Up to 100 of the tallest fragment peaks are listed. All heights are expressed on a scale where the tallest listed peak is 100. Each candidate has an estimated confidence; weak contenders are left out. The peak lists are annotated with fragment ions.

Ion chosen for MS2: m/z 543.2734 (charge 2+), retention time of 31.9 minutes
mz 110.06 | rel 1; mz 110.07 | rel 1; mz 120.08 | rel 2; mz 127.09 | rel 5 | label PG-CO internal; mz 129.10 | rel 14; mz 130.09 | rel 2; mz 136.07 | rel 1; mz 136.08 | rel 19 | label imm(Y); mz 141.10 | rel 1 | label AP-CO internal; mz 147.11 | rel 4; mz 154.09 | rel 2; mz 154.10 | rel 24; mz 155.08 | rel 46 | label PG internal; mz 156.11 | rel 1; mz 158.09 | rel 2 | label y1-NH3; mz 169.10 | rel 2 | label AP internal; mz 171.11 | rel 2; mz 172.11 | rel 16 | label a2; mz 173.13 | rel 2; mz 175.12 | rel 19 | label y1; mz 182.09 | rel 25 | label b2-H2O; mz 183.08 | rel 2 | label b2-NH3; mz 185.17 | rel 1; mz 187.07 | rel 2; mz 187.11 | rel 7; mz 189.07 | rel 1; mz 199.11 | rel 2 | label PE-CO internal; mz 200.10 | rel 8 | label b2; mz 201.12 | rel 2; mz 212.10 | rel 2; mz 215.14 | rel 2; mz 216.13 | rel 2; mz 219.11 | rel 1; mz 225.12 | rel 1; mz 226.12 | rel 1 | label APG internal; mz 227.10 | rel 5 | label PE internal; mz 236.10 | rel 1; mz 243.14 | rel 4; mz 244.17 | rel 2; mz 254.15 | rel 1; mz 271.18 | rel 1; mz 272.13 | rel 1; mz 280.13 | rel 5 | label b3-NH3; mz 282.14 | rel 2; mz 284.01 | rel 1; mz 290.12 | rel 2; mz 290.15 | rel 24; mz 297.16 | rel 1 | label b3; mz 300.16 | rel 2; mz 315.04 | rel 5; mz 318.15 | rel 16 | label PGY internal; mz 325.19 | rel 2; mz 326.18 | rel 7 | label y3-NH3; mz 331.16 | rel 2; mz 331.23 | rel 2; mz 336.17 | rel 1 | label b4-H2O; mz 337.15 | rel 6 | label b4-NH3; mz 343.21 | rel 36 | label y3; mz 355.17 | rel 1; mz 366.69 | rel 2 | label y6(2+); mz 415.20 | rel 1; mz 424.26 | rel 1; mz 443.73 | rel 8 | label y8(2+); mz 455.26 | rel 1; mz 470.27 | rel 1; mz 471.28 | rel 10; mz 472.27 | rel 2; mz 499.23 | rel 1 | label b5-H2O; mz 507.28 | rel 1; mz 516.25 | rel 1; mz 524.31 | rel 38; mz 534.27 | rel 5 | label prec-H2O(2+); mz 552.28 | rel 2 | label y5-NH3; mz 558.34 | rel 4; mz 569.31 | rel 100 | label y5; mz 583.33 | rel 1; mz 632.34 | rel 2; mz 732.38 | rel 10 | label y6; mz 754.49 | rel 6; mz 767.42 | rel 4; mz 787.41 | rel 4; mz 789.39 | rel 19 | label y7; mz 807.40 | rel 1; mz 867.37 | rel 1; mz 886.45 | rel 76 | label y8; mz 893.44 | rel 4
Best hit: QAPGYPEPAR
Confidence in the match: 0.99
Calculated monoisotopic mass: 1084.5302 Da; Share of listed intensity explained: 67%; Cleavages seen: 6 of 9; Source protein: Zinc finger protein 843 (ZNF843, Q8N446); Order taken from the database: Q1-A2, P6-E7, P8-A9

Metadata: Derived from Homo sapiens. The technique used to fragment the peptides was HCD.